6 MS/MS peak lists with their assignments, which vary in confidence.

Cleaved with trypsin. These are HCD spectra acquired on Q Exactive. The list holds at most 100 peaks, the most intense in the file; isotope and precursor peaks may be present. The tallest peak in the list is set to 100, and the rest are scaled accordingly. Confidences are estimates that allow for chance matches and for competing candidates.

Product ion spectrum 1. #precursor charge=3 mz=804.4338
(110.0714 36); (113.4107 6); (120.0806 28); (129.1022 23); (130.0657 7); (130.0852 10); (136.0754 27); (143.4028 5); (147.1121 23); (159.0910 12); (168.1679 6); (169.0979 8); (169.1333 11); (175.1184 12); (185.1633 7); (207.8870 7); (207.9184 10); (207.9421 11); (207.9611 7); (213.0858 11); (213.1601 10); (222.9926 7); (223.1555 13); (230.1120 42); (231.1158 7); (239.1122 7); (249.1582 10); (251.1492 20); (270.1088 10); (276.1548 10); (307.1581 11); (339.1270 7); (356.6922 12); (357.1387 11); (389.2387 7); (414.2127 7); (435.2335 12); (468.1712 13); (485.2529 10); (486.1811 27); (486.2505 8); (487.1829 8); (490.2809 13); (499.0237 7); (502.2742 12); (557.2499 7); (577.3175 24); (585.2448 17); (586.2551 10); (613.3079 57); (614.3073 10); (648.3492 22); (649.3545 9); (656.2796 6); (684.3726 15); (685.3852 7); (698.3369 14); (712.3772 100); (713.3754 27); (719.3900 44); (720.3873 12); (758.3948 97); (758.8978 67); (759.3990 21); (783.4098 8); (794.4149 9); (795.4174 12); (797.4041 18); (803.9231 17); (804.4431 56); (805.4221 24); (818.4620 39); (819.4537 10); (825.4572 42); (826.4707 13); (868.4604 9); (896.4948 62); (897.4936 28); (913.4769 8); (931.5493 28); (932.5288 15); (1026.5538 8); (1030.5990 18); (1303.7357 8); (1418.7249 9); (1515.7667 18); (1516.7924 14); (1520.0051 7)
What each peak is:
y1 +K 147.1121
y2 +E 276.1548
y3 +L 389.2387
y4 +T 490.2809
y5 +S 577.3175
y6 +A 648.3492
y7 +A 719.3900
y8 +V 818.4620
y9 +L 931.5493
y10 +V 1030.5990
y14 1418.7249
y15 +P 1515.7667
y15²⁺ 758.3948
b2 +HI 251.1492
b3 +Y 414.2127
b4 +A 485.2529
b5 +Q 613.3079
b5²⁺ 307.1581
b6 +V 712.3772
b6²⁺ 356.6922
b7 +I 825.4572
b8 +A 896.4948
b15²⁺ 797.4041
y1-H2O 129.1022
y1-NH3 130.0852
y2-NH3²⁺ 130.0657
a2 223.1555
int AP 169.0979
int VI-CO 185.1633
int PN(deam) 213.0858
int VI 213.1601
int AAS 230.1120
int PN(deam)G 270.1088
int PN(deam)GS 357.1387
int PN(deam)GSE 486.1811
imm. H 110.0714
imm. Y 136.0754
int AAS 13C 231.1158
int PN(deam)GSE 13C 487.1829
b5 13C 614.3073
y6 13C 649.3545
b6 13C 713.3754
y7 13C 720.3873
y15²⁺ 13C 758.8978
y15²⁺ 13C2 759.3990
b8 13C 897.4936
Putative peptide: HIYAQVIAPN(deam)GSEVLVAASTLEK [good, 90%]
Modified residues: deamidation on N10
Share of listed intensity explained: 69%
Residues the ladder does not order: H1-I2, N10-E13

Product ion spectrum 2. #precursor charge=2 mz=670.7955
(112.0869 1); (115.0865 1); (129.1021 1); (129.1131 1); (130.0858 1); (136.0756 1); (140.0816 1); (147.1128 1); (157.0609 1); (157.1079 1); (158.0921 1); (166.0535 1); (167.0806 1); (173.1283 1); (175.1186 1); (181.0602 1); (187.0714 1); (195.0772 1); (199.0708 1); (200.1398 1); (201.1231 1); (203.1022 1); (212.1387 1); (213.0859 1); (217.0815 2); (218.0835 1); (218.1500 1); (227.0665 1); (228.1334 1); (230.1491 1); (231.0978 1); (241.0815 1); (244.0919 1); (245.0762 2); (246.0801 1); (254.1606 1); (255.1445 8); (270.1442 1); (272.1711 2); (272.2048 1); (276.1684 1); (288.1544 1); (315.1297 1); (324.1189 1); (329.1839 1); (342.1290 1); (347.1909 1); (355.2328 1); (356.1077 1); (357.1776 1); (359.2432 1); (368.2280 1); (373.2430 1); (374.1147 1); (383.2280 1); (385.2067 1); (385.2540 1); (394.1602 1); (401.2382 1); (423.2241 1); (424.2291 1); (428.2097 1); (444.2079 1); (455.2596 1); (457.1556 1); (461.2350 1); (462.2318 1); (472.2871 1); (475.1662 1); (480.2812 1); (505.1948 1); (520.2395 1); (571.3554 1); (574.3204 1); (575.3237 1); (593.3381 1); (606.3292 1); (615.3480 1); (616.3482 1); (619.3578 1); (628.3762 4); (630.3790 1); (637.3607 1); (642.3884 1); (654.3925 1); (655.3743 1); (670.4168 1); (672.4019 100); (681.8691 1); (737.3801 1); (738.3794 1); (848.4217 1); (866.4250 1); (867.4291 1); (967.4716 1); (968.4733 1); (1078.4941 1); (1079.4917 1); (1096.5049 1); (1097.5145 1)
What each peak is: no ion series assigned
Putative peptide: none found

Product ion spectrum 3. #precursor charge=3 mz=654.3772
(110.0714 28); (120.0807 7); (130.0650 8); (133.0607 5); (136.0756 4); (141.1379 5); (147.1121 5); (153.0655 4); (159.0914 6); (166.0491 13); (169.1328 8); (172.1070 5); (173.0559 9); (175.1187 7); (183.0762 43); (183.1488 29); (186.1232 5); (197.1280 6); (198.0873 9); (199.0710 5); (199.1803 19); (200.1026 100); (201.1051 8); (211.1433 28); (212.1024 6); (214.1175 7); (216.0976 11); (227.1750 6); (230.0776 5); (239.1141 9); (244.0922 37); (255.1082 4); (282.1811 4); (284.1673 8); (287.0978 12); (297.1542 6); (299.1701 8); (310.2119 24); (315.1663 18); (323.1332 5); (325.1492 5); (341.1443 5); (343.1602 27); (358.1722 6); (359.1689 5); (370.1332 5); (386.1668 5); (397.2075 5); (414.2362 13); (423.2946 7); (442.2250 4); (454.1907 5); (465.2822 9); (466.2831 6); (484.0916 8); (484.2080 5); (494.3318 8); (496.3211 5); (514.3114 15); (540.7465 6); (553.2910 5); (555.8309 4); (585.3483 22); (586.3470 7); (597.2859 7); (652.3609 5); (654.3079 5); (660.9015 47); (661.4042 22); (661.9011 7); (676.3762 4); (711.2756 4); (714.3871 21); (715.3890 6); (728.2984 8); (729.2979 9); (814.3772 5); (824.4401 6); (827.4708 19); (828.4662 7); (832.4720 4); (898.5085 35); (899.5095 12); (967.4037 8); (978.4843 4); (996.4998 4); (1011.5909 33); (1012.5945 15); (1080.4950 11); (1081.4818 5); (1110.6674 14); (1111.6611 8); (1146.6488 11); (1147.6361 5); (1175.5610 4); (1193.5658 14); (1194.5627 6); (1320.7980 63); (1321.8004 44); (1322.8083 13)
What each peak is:
y1 +R 175.1187
y4 +PNK 514.3114
y5 +A 585.3483
y6 +E 714.3871
y7 +L 827.4708
y7²⁺ 414.2362
y8 +A 898.5085
y9 +I 1011.5909
y10 +V 1110.6674
y10²⁺ 555.8309
y12 +PL 1320.7980
y12²⁺ 660.9015
b2 +AQ 200.1026
b3 +V 299.1701
b2-NH3 183.0762
b5-NH3 454.1907
a2 172.1070
int VP-CO 169.1328
int N(deam)G 173.0559
int PL-CO 183.1488
int VP 197.1280
int PL 211.1433
int PN 212.1024
int N(deam)GA 244.0922
int VPL 310.2119
int QVN(deam) 343.1602
int PLVI 423.2946
int PLVIA 494.3318
b2 13C 201.1051
y5 13C 586.3470
y12²⁺ 13C 661.4042
y12²⁺ 13C2 661.9011
y6 13C 715.3890
y8 13C 899.5095
y9 13C 1012.5945
y10 13C 1111.6611
y12 13C 1321.8004
y12 13C2 1322.8083
Putative peptide: AQVN(deam)GAVPLVIALEAPNKR [good, 90%]
Modified residues: deamidation on N4
Share of listed intensity explained: 64%
Residues the ladder does not order: A1-Q2, N4-V7, P8-L9, P16-K18

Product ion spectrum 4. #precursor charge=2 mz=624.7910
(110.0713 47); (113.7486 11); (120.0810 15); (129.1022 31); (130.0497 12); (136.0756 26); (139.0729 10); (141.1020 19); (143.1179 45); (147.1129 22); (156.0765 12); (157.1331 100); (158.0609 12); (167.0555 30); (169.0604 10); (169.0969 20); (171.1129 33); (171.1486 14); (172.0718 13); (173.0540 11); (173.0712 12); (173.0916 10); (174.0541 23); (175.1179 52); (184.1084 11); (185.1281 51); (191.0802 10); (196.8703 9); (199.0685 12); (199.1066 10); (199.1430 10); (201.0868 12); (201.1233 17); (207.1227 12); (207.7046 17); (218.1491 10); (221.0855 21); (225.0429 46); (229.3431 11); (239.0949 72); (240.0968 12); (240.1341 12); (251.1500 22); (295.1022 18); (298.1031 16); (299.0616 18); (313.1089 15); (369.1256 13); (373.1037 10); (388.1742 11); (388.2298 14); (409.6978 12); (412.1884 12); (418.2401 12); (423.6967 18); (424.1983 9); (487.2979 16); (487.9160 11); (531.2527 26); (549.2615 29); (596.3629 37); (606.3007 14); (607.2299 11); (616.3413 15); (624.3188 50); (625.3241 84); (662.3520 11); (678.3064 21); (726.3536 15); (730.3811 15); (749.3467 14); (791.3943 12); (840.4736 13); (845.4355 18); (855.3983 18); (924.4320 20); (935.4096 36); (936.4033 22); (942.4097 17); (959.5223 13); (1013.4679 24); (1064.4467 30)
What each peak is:
y1 +K 147.1129
y2 +A 218.1491
y4 +W(ox)E 549.2615
y5 +E 678.3064
y6 +A 749.3467
y8 +GE 935.4096
y9 +E 1064.4467
b2 +AL 185.1281
y1-H2O 129.1022
y2-NH3 201.1233
y4-H2O 531.2527
a2 157.1331
Putative peptide: ALEGEAEW(ox)EAK [fair, 75%]; or something else [speculative, 25%]

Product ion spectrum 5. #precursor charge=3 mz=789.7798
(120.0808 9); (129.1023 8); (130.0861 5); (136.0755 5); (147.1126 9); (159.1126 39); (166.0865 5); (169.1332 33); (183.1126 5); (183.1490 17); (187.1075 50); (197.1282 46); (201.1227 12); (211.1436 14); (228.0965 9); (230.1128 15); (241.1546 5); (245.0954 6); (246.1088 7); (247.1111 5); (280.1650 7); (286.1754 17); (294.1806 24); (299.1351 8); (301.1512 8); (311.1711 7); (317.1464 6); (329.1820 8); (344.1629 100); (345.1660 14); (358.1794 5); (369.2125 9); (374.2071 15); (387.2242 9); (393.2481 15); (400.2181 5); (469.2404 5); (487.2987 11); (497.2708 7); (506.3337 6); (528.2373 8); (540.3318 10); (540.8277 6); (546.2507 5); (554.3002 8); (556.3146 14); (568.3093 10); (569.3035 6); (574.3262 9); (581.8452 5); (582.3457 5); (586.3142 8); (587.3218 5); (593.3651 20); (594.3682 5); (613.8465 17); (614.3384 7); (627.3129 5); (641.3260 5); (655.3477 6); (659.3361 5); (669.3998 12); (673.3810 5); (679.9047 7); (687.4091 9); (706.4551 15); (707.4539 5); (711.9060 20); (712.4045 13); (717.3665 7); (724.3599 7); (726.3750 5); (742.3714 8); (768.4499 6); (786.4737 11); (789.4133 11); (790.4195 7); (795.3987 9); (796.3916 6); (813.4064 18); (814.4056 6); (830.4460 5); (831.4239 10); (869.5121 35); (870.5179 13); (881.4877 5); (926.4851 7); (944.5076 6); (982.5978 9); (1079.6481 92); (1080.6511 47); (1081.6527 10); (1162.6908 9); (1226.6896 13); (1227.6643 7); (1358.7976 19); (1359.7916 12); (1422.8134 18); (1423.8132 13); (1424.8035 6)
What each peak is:
y1 +K 147.1126
y2 +F 294.1806
y3 +V 393.2481
y3²⁺ 197.1282
y4 +I 506.3337
y5 +S 593.3651
y6 +I 706.4551
y7 +Y 869.5121
y8 +L 982.5978
y9 +P 1079.6481
y9²⁺ 540.3318
y10 +M(ox) 1226.6896
y10²⁺ 613.8465
y12 +PV 1422.8134
y12²⁺ 711.9060
y13²⁺ +I 768.4499
b2 +SV 187.1075
b3 +V 286.1754
b4 +T 387.2242
b6 +QA 586.3142
b9 +SSA 831.4239
b10 +I 944.5076
y1-H2O 129.1023
y1-NH3 130.0861
y10-CH4SO 1162.6908
y10-CH4SO²⁺ 581.8452
y12-CH4SO²⁺ 679.9047
b4-H2O 369.2125
b5-H2O 497.2708
b6-H2O 568.3093
b7-H2O 655.3477
b8-H2O 742.3714
b9-H2O 813.4064
b10-H2O 926.4851
a2 159.1126
int VT-H2O 183.1126
int IP-CO 183.1490
int VT 201.1227
int IP 211.1436
int ASS-H2O 228.0965
int TQ 230.1128
int M(ox)P 245.0954
int ASS 246.1088
int VM(ox) 247.1111
int TQA 301.1512
int VTQ-H2O 311.1711
int ASSA 317.1464
int VTQ 329.1820
int PVM(ox) 344.1629
int M(ox)PL 358.1794
int PLY 374.2071
int VTQA 400.2181
int PVM(ox)PL 554.3002
int PLYIS 574.3262
int PLYISI 687.4091
int PVM(ox)PLY 717.3665
imm. F 120.0808
imm. Y 136.0755
int PVM(ox) 13C 345.1660
y10-CH4SO²⁺ 13C 582.3457
b6 13C 587.3218
y5 13C 594.3682
y6 13C 707.4539
y12²⁺ 13C 712.4045
b9-H2O 13C 814.4056
y7 13C 870.5179
y9 13C 1080.6511
y9 13C2 1081.6527
y12 13C 1423.8132
Putative peptide: SVVTQASSAIPVM(ox)PLYISIVFK via the M+1 peak [firm, 99%]
Modified residues: oxidation on M13
Share of listed intensity explained: 79%
Residues the ladder does not order: S1-V2, Q5-A6, S7-A9, P11-V12

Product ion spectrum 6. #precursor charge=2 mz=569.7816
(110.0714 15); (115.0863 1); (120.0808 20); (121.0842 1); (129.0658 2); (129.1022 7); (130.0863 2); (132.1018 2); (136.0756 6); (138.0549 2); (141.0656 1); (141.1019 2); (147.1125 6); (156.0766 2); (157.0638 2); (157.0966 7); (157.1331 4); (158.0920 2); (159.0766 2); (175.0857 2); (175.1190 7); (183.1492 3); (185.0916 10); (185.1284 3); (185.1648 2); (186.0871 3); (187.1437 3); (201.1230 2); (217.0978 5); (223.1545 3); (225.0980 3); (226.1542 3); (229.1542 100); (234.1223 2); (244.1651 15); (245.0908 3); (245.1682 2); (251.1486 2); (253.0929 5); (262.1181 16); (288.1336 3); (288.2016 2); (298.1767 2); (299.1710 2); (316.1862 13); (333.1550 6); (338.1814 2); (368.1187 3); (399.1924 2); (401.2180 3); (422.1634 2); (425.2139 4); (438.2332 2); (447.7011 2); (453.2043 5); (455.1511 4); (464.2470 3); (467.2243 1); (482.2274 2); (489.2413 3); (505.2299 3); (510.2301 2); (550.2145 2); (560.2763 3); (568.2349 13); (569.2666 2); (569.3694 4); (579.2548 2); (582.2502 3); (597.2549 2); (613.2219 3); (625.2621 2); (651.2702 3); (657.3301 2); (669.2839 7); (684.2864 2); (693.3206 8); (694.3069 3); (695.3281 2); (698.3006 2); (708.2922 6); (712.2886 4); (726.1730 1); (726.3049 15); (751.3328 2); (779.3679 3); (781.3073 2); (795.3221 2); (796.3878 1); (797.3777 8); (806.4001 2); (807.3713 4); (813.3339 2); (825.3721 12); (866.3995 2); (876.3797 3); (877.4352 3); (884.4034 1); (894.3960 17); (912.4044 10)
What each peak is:
y1 +K 147.1125
y2 +P 244.1651
y4 +GY 464.2470
y7 +GGD 693.3206
y8 +L 806.4001
y9 +A 877.4352
b2 +FN 262.1181
b3 +A 333.1550
b6 +LGG 560.2763
y1-H2O 129.1022
y1-NH3 130.0863
y2-H2O 226.1542
b2-NH3 245.0908
a2 234.1223
imm. F 120.0808
imm. Y 136.0756
imm. F 13C 121.0842
y2 13C 245.1682
Putative peptide: FNALGGDGYPK [firm, 99%]
Modified residues: none
Share of listed intensity explained: 21%
Residues the ladder does not order: F1-N2, G8-Y9